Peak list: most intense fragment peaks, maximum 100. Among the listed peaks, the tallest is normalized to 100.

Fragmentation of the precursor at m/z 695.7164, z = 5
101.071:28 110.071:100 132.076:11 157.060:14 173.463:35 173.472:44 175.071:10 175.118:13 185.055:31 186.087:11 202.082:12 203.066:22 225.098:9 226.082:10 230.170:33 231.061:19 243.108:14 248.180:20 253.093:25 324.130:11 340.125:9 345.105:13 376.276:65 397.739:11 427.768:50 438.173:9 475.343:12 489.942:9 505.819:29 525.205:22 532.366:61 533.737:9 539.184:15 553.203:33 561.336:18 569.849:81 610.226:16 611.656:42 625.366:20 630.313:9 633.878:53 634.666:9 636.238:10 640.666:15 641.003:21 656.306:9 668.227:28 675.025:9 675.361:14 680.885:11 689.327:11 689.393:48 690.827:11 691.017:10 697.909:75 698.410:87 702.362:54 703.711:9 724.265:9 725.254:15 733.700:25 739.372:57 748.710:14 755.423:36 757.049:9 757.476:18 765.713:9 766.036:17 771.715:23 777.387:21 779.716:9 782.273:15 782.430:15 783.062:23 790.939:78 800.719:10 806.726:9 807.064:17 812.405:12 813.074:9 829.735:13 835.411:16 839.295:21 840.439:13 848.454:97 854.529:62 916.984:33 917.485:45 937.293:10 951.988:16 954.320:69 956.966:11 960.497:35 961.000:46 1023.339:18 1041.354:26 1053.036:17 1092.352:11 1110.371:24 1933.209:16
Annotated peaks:
110.071  H immonium
848.454  y13++
698.410  y10++ M+1
569.849  y8++
790.939  y12++
697.909  y10++
954.320  b10+
376.276  y1+
854.529  y6+
532.366  y3+
702.362  y17+++
633.878  y9++
427.768  y6++
689.393  y10-NH3++
961.000  y15++ M+1
917.485  y14++ M+1
611.656  y14+++
755.423  y11++
960.497  y15++
916.984  y14++
553.203  b5+
230.170  cleaved tag
505.819  y7++
668.227  b6+
101.071  Q immonium
1041.354  b11+
253.093  internal HD
1110.371  b12-H2O+
783.062  y19+++
525.205  a5+
203.066  a2+
641.003  y15+++ M+1
839.295  b9+
625.366  y9-NH3++
231.061  b2+
561.336  y8-NH3++
757.476  y5+
1023.339  b11-H2O+
1053.036  y17++
951.988  y15-NH3++
725.254  b7+
782.430  y12-NH3++
782.273  b8+
640.666  y15+++
157.060  internal SS-H2O
243.108  internal NQ
345.105  b3+
475.343  y2+
202.082  internal SN
186.087  internal NA
324.130  internal AHD
937.293  b10-NH3+
175.071  internal SS
340.125  internal SHD
438.173  internal DNAH
225.098  internal SH
Rank 1: DDNAHDGGGDSSNQGQSHDADQQQRPPQGVK[+229.1629], 0.99
Modified residues: a TMT 6/10/11-plex tag on K31
Chemical formula: C134[13C]4H213N48[15N]O57
Theoretical neutral mass: 3473.5379 Da
Error: +2.2 ppm
Share of listed intensity explained: 74%
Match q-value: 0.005
Protein's organism: Chaetomium thermophilum
Precursor neutral mass: 3473.546 Da
Order not fixed by the main ion series: A4-H5, N13-Q14, G15-Q16, P27-Q28

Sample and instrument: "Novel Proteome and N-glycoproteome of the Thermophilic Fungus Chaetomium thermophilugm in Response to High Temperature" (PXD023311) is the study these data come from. Biological source: Thermochaetoides thermophila. The digesting enzyme was trypsin. Acquisition details: instrument Q Exactive Plus, fragmentation HCD.